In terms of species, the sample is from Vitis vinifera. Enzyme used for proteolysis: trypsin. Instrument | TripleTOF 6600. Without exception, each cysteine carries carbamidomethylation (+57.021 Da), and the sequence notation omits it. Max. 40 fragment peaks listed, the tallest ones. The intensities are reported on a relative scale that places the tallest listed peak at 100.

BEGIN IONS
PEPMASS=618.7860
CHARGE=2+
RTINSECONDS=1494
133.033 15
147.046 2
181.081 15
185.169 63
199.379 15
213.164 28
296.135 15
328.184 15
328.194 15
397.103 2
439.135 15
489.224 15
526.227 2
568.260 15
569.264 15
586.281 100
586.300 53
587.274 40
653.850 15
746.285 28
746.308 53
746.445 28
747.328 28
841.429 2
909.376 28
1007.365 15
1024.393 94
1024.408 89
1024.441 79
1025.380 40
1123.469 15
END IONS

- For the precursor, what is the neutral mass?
  In daltons, 1235.557, from (m/z − 1.00728) × 2.

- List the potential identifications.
  * IVDYCPPGCR [fairly high, 90%]

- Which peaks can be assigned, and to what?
  y4 (489.224); y5 (586.281); y6 (746.308); y7 (909.376); y8 (1024.393); y9 (1123.469); b2 (213.164); b3 (328.184); y5-NH3 (569.264); y8-NH3 (1007.365); a2 (185.169); internal-DYC (439.135); y5 13C (587.274); y8 13C (1025.380)

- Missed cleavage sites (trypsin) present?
  None were missed.

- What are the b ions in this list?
  b2 and b3.